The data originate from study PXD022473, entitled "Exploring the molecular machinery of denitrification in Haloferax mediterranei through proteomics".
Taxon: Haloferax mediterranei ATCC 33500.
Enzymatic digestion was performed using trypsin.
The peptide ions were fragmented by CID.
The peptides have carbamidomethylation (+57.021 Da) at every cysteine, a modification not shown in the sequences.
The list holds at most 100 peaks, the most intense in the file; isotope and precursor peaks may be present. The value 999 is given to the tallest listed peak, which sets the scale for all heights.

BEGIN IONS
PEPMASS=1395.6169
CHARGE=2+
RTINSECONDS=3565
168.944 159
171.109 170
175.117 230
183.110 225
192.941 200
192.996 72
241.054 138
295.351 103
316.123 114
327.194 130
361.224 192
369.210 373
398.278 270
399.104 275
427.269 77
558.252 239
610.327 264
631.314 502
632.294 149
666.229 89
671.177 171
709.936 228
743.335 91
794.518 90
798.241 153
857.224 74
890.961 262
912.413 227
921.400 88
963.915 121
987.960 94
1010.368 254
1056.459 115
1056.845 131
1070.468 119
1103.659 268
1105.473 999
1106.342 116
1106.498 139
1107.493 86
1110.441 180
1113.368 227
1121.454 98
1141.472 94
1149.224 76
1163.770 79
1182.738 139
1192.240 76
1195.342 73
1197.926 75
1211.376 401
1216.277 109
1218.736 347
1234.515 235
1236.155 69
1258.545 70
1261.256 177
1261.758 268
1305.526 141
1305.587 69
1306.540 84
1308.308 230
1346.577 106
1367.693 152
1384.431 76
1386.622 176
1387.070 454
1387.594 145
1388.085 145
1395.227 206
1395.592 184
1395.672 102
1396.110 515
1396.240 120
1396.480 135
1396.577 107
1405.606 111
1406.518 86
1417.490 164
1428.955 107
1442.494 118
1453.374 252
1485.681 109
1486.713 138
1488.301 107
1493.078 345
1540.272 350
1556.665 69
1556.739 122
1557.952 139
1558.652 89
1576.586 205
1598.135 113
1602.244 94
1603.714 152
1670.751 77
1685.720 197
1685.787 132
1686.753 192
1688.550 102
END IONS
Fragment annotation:
* 175.117 = y(1)
* 610.327 = b(7)-H2O
* 631.314 = y(5)
* 1105.473 = y(9)
* 1234.515 = y(10)
* 1258.545 = b(14)
* 1386.622 = b(15)
* 1387.594 = y(12)-NH3
* 1485.681 = b(16)
* 1556.739 = b(17)
* 1603.714 = y(14)
* 1685.787 = b(18)
Proposed sequence: GAVVVSDDEGGSNAQVAEPFDDPETER, highly likely
Calculated mass: 2789.2264 Da | Error: -2.6 ppm | Share of listed intensity explained: 18% | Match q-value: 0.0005 | Protein: Halocyanin (hcp5, I3R6L9) | Location: 298-324 | Order not shown by the fragments: G1-N13, P19-D22, P23-E26